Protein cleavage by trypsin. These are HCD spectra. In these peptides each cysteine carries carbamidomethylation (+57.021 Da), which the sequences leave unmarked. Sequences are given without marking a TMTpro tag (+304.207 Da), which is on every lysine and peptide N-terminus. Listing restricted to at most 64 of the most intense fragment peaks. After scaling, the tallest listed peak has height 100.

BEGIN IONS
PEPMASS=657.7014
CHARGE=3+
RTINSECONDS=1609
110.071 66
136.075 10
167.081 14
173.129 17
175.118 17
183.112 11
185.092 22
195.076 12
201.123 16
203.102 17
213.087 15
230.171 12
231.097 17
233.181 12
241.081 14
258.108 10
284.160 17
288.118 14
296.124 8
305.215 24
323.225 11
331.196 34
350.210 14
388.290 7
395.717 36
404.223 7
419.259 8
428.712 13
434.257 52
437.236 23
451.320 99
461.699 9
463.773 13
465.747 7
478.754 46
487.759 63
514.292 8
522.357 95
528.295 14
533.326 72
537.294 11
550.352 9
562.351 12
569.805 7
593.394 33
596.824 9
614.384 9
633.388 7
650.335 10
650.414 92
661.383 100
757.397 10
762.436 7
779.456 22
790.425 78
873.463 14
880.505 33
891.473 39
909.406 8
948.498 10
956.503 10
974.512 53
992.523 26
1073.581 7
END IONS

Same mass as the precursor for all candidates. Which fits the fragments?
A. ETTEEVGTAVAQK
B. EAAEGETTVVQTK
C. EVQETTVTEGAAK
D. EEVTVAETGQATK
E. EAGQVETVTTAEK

(C)

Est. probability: 99%
Labelled peaks: y1 = 451.32, y2 = 522.36, y3 = 593.39, y4 = 650.41, y5 = 779.46, y6 = 880.51, b1 = 434.26, b2 = 533.33, b3 = 661.38, b4 = 790.43, b5 = 891.47, b6 = 992.52, y5-NH3 = 762.44, b5-H2O = 873.46, b6-H2O = 974.51, b7-H2O = 1073.58, a3 = 633.39, int TV-CO = 173.13, int TV-H2O = 183.11, int TT-H2O = 185.09, int TV = 201.12, int TT = 203.10, int ET-H2O = 213.09, int ET = 231.10, int QE = 258.11, int TEG = 288.12, whole tag = 305.22